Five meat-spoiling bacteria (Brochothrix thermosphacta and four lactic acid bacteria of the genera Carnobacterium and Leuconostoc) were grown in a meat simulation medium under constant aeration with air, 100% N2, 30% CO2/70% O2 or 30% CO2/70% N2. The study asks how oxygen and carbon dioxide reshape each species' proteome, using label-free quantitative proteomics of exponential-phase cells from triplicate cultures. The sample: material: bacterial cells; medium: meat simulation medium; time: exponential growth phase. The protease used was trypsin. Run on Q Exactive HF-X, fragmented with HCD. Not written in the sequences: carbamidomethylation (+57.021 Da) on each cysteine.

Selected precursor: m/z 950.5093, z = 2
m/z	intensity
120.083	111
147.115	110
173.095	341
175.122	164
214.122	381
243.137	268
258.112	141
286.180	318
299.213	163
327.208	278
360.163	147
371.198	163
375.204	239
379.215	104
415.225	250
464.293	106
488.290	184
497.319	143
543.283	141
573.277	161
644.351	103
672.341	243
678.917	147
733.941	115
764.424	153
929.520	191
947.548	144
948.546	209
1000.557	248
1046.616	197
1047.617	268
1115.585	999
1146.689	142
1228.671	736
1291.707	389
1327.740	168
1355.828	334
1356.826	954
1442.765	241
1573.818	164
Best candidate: GGVIMDVIN(+0.98)AEQAIIAER, probability 99%
Modified residues: deamidation on N9; Formula: C81H138N22O28S; Theoretical neutral mass: 1898.9772 Da; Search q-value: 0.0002; Organism: Brochothrix thermosphacta; Stretches of unproven order: G1-V3, E11-I14, A16-E17
Annotation: 175.122 (y1); 214.122 (b3); 258.112 (internal-EQ); 299.213 (a4); 327.208 (b4); 360.163 (internal-IMD); 375.204 (y3); 488.290 (y4); 573.277 (b6); 929.520 (y8); 1000.557 (y9); 1115.585 (y10); 1228.671 (y11); 1327.740 (y12); 1442.765 (y13); 1573.818 (y14)